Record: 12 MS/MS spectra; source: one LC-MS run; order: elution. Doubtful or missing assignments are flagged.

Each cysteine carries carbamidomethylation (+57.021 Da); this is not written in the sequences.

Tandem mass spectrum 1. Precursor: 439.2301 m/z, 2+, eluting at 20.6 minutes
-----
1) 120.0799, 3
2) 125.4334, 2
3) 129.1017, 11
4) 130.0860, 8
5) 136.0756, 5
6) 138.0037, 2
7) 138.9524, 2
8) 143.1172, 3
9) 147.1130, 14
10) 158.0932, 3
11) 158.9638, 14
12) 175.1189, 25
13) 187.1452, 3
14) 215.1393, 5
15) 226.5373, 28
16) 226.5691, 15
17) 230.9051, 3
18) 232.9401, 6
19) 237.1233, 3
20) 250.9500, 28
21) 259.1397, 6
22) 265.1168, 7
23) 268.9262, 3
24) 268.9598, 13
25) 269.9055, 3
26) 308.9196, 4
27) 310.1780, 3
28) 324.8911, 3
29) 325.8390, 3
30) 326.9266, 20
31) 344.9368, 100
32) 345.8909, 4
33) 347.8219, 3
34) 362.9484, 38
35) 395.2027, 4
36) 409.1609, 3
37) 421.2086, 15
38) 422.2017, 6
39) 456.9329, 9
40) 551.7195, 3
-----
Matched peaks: no assignments
Putative IDs: unidentified

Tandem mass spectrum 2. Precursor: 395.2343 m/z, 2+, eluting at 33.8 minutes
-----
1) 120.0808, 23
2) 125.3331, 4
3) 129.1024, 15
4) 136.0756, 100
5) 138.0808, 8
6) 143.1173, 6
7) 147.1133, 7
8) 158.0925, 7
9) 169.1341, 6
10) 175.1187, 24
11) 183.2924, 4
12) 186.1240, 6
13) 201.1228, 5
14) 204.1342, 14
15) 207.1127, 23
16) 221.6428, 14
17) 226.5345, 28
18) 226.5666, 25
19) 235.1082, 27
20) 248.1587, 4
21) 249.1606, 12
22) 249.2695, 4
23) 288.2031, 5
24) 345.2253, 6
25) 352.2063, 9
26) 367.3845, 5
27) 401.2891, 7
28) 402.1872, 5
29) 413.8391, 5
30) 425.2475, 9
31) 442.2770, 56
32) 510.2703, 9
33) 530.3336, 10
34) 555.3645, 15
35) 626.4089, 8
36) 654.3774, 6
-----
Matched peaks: Imm-Y = 136.0756, y1-NH3 = 158.0925, y1 = 175.1187, a2 = 207.1127, y4++ = 221.6428, b2 = 235.1082, y3 = 345.2253, y4-NH3 = 425.2475, y4 = 442.2770, y5 = 555.3645, y6 = 626.4089
Putative IDs:
* YAIPVAR [85%]
* something else [15%]
Modifications: none
Residues whose order the peaks leave open: V5-A6

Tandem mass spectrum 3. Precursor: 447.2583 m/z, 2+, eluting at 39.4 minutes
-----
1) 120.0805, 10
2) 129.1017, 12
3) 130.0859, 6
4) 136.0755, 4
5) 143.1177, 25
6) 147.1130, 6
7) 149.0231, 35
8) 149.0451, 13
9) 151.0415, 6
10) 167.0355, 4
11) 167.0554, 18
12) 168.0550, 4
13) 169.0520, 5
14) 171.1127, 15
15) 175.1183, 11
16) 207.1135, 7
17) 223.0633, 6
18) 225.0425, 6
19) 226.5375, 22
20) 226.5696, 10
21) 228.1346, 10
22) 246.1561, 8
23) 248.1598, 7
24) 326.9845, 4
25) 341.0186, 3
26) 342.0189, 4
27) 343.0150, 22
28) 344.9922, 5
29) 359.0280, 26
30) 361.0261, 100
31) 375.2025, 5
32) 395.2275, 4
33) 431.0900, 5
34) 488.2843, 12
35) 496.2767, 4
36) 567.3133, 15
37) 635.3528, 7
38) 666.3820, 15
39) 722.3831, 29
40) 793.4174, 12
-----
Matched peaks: Imm-F = 120.0805, y1-H2O = 129.1017, y1-NH3 = 130.0859, y1 = 147.1130, b3 = 228.1346, y2 = 248.1598, y3 = 395.2275, y4 = 496.2767, y5 = 567.3133, y6 = 666.3820
Putative IDs:
* GGIVATFTK [90%]
Modifications: none
Residues whose order the peaks leave open: G1-I3
Likely also present: VASFLEAR/2 at m/z 446.75, with b2 = 171.1127, y1 = 175.1183, y2 = 246.1561, y4 = 488.2843, y5 = 635.3528, y6 = 722.3831, y7 = 793.4174

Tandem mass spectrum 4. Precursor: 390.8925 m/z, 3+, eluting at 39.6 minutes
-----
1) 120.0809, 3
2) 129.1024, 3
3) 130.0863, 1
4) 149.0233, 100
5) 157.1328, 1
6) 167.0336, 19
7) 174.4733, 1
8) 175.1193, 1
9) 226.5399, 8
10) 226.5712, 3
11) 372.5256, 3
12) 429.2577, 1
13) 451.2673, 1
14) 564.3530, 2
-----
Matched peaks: a2 = 157.1328, y1 = 175.1193, y7++ = 429.2577, y3 = 451.2673, y4 = 564.3530
Putative IDs:
* LAEVGHLYIR [90%]
Modifications: none
Residues whose order the peaks leave open: L1-E3, V4-H6, Y8-I9

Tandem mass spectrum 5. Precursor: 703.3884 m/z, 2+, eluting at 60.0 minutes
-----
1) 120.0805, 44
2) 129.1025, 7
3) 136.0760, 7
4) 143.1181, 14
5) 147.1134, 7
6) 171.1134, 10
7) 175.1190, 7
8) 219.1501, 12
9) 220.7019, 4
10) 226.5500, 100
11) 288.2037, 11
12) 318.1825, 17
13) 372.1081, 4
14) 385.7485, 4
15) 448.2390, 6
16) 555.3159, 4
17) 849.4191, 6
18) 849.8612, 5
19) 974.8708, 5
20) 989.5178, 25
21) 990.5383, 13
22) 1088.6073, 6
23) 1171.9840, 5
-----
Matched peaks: Imm-F = 120.0805, y1-H2O = 129.1025, a2 = 143.1181, y1 = 147.1134, b2 = 171.1134, b3 = 318.1825, y4 = 448.2390, y10 = 989.5178, y11 = 1088.6073
Putative IDs:
* AVFVGANSLVVSDK [90%]
Modifications: none
Residues whose order the peaks leave open: A1-V2, G5-V10, V11-D13

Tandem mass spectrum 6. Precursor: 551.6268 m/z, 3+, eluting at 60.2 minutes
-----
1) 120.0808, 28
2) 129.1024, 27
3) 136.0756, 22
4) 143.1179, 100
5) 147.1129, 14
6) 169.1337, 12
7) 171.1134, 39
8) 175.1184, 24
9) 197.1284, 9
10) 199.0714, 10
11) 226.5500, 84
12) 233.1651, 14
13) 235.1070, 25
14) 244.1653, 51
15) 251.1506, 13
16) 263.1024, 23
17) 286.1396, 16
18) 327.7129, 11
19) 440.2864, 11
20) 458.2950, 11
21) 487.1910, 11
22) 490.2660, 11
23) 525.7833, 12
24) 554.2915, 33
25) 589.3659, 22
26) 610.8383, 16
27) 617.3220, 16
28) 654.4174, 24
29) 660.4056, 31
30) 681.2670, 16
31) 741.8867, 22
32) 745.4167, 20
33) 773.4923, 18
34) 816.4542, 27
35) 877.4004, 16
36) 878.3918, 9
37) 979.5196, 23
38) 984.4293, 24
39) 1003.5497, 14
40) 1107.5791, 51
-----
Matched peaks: no assignments
Putative IDs: unassigned

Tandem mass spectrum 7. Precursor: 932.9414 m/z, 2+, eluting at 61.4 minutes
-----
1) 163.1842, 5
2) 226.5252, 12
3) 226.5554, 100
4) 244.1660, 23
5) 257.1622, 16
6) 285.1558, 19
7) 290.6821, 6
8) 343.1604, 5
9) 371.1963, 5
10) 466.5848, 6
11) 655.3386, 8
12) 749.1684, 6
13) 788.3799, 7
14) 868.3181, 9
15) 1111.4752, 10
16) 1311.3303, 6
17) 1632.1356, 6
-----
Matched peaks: y2 = 244.1660, a4 = 257.1622, b4 = 285.1558, int. GDVA = 343.1604, int. VEAA = 371.1963, b8 = 655.3386, y8 = 788.3799, y10 = 1111.4752
Putative IDs:
* AGGVVEAAVCYSGDVADPK [90%]
Modifications: only the fixed ones
Residues whose order the peaks leave open: A1-V4, V5-A8, C10-Y11, S12-D17, P18-K19

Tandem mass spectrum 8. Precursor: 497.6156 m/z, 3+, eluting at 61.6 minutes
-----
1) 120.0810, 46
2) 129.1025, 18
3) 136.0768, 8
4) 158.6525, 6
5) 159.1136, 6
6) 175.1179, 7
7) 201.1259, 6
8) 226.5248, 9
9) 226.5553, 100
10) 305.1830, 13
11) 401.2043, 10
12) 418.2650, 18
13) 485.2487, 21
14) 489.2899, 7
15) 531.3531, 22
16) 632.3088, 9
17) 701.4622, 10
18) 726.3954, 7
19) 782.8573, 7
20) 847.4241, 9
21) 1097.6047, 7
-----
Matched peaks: Imm-F = 120.0810, y1-H2O = 129.1025, y2-NH3 = 201.1259, y3 = 305.1830, y4 = 418.2650, b5 = 485.2487, y5 = 531.3531, b6 = 632.3088, y7 = 701.4622
Putative IDs:
* DRAAAFGTGLILSAK [90%]
Modifications: none
Residues whose order the peaks leave open: D1-A5, G7-T8, G9-L10, S13-K15

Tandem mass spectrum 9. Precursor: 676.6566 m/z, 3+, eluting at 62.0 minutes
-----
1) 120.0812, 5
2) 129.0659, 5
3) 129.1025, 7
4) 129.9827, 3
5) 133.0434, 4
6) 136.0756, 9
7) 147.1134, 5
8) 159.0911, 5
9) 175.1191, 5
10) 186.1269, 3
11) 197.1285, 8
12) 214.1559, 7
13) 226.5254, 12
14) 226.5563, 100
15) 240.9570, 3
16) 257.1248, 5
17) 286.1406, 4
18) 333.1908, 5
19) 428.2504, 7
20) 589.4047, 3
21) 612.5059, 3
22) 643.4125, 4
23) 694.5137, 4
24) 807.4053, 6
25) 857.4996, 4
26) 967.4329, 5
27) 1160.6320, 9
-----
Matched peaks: y1-H2O = 129.1025, Imm-Y = 136.0756, y1 = 147.1134, Imm-W = 159.0911, b2 = 257.1248, y2 = 333.1908, y8 = 967.4329
Putative IDs:
* QQGKPYEMVDGDIAYWK [90%]
Modifications: none
Residues whose order the peaks leave open: G3-V9, D10-Y15

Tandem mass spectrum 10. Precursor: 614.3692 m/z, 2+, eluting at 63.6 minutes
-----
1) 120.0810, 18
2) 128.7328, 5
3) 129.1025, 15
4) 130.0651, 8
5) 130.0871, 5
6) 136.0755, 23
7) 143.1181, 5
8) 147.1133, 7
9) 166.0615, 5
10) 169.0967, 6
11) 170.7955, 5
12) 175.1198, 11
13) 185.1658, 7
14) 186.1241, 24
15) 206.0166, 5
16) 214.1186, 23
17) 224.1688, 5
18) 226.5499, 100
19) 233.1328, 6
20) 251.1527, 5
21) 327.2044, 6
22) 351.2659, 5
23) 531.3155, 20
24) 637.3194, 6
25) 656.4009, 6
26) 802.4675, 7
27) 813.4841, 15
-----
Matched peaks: y1-H2O = 129.1025, y1-NH3 = 130.0871, y1 = 147.1133, a2 = 186.1241, b2 = 214.1186, b3 = 327.2044, y5 = 531.3155, y8 = 802.4675
Putative IDs:
* NVIVSAIPSLSK [90%]
Modifications: none
Residues whose order the peaks leave open: N1-V2, S5-I7, P8-S11

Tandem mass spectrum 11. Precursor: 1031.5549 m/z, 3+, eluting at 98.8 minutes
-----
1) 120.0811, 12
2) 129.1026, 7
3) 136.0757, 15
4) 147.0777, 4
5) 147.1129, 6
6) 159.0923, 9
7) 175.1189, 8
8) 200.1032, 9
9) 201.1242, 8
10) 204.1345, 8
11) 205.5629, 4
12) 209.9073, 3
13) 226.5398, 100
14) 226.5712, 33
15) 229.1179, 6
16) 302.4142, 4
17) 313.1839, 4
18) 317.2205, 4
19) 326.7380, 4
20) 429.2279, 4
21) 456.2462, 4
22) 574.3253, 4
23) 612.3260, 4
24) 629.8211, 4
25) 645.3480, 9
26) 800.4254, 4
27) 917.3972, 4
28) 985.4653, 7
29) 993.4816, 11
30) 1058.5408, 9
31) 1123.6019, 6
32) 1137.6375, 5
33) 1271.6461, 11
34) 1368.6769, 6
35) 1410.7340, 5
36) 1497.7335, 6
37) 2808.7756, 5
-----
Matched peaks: y1-H2O = 129.1026, y1 = 147.1129, b3 = 200.1032, y2 = 204.1345, b4 = 313.1839, y3 = 317.2205, y4-NH3 = 429.2279, y6 = 574.3253, y7 = 645.3480, y11 = 1058.5408, b12 = 1137.6375, y13 = 1271.6461, b15 = 1410.7340
Putative IDs:
* AGALPILTSLAESDAGQILNVNADIAAGELGK [90%]
Modifications: none
Residues whose order the peaks leave open: A1-A3, P5-E12, S13-A15, G16-L19, N20-V21, N22-I25, A27-E29

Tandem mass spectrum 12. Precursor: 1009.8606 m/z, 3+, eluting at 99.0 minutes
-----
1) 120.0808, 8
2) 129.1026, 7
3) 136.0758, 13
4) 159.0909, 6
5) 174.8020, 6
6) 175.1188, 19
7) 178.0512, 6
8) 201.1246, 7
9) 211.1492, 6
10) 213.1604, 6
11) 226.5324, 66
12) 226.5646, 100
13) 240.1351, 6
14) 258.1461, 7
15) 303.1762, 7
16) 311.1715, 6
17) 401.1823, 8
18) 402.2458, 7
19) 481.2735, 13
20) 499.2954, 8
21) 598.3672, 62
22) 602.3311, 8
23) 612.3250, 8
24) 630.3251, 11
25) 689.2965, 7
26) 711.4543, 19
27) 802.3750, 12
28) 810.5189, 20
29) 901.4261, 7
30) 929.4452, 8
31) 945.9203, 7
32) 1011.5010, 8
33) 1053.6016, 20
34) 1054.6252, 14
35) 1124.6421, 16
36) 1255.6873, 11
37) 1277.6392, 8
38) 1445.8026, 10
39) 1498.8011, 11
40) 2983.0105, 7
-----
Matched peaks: Imm-Y = 136.0758, y1 = 175.1188, int. SL = 201.1246, int. IV = 213.1604, b3-H2O = 240.1351, b3 = 258.1461, y2 = 303.1762, b4-H2O = 311.1715, y3 = 402.2458, b6-H2O = 481.2735, b6 = 499.2954, y5 = 598.3672, a7 = 602.3311, b7-H2O = 612.3250, b7 = 630.3251, y6 = 711.4543, y7 = 810.5189, b10-H2O = 929.4452, y9 = 1053.6016, y10 = 1124.6421, y11 = 1255.6873
Putative IDs:
* GSLAGLMPYGDANAIVLEMANEVLPVVQR [90%]
Modifications: none
Residues whose order the peaks leave open: G1-L3, A4-L6, P8-E18, N21-E22, P25-V26

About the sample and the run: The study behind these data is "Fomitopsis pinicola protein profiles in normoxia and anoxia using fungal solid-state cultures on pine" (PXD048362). Taxon: Fomitopsis pinicola. The sample was digested using trypsin. MS used: Orbitrap Exploris 480.